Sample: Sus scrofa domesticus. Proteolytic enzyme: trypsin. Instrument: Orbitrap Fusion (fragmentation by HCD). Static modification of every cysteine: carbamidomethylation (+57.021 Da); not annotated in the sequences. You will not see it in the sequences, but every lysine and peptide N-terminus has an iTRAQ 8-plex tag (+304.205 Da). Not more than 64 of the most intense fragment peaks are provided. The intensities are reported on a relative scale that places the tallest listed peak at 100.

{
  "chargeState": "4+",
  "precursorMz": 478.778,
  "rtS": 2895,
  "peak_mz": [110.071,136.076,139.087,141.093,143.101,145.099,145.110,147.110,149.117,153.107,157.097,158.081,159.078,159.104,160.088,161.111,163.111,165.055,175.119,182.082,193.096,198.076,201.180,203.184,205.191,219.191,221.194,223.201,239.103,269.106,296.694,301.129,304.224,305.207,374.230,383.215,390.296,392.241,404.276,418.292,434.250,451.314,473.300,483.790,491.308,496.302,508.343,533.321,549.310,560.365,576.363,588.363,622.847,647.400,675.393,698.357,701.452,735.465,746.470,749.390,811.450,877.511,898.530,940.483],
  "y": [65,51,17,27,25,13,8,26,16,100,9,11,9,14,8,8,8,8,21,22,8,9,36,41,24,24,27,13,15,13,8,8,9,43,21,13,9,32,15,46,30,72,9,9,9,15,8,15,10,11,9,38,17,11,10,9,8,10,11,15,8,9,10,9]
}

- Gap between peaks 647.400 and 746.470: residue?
  The step is 99.070; valine (V) has residue mass 99.068 and matches it.

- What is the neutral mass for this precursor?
  Evaluating 4 × (m/z − 1.00728) gives 1911.083 Da.

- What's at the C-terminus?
  The residue is lysine (K).

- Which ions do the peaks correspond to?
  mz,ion
451.314,y1 +K
735.465,y4 +GNL
898.530,y5 +Y
418.292,b1 +L
576.363,b3 +TG
647.400,b4 +A
746.470,b5 +V
877.511,b6 +M
390.296,a1
110.071,immonium H
136.076,immonium Y

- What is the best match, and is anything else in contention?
  LTGAVMHYGNLK [99%]